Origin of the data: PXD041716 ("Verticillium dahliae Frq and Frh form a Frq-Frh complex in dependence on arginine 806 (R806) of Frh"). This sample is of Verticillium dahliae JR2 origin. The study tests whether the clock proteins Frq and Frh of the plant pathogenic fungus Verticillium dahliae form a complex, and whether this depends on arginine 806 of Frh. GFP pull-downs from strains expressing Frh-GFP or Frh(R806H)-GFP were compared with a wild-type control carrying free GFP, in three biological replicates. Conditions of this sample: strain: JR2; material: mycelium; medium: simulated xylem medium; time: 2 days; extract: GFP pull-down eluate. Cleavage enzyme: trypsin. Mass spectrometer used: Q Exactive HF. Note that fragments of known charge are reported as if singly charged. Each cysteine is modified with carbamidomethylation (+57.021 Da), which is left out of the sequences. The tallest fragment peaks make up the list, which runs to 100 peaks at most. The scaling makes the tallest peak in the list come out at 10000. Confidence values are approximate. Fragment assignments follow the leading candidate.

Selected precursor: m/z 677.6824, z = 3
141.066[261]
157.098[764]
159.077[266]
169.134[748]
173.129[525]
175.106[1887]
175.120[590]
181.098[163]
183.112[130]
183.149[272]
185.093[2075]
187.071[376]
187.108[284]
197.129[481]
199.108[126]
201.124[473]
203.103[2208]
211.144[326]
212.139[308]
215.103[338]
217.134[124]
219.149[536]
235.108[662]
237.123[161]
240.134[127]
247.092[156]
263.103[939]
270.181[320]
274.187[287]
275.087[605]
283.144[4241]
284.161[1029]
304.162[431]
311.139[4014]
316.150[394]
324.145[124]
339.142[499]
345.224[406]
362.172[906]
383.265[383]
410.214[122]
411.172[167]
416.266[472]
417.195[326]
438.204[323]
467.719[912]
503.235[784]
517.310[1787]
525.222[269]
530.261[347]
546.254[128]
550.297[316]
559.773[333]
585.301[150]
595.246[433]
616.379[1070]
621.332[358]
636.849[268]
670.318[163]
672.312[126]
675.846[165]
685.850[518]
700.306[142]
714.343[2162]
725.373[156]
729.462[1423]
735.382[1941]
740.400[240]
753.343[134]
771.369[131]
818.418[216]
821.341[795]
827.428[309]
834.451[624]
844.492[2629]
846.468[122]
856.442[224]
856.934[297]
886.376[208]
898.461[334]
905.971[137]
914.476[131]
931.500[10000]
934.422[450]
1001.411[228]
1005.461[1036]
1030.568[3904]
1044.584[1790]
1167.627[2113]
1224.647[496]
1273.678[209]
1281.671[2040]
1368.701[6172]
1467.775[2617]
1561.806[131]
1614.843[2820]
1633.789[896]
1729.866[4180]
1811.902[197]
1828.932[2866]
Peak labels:
173.13,internal-TV-CO
175.11,a2
175.12,y1
183.11,internal-TV-H2O
185.09,b2-H2O
187.11,internal-VS
201.12,internal-TV
203.10,b2
215.10,internal-VD
235.11,internal-DF-CO
263.10,internal-DF
274.19,y2
284.16,b3-H2O
316.15,internal-TVD
324.15,internal-HW
339.14,internal-SGGH
345.22,y3
362.17,internal-VDF
416.27,y4
417.20,b4
517.31,y5
546.25,b5-H2O
616.38,y6
675.85,y13-H2O++
729.46,y7
844.49,y8
856.93,y16-NH3++
905.97,y17-H2O++
1030.57,y9
1167.63,y10
1224.65,y11
1281.67,y12
1368.70,y13
1467.78,y14
1614.84,y15
1729.87,y16
1811.90,y17-NH3
1828.93,y17
Proposed sequence: TTVDFVSGGHWDLVTAAVR [0.99]
Theoretical neutral mass: 2030.0221 Da; Error: +1.6 ppm